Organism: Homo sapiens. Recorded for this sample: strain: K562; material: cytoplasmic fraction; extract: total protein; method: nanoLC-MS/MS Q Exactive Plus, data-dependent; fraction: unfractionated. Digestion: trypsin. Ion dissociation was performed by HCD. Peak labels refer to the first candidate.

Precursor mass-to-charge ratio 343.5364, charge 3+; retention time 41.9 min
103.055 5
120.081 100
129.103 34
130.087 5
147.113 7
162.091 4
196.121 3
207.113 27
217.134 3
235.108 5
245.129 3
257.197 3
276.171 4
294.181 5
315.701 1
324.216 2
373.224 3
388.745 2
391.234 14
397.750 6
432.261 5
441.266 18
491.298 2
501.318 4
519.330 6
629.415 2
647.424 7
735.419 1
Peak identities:
m/z 147.113: y1+ +K
m/z 294.181: y2+ +F
m/z 391.234: y3+ +P
m/z 196.121: y3++
m/z 519.330: y4+ +K
m/z 647.424: y5+ +K
m/z 324.216: y5++
m/z 397.750: y6++ +F
m/z 441.266: y7++ +S
m/z 235.108: b2+ +FS
m/z 735.419: b6+
m/z 129.103: y1-H2O+
m/z 130.087: y1-NH3+
m/z 276.171: y2-H2O+
m/z 373.224: y3-H2O+
m/z 501.318: y4-H2O+
m/z 315.701: y5-NH3++
m/z 432.261: y7-H2O++
m/z 207.113: a2+
m/z 217.134: internal PF-CO
m/z 245.129: internal PF
m/z 257.197: internal KK
m/z 491.298: internal SFKK
m/z 120.081: Imm-F
Top hit: FSFKKPFK
Chance of being right: 99%
Mods: none; Precursor error: +1.8 ppm; Source protein: MARCKS-related protein (MARCKSL1, P49006); Protein's organism: Homo sapiens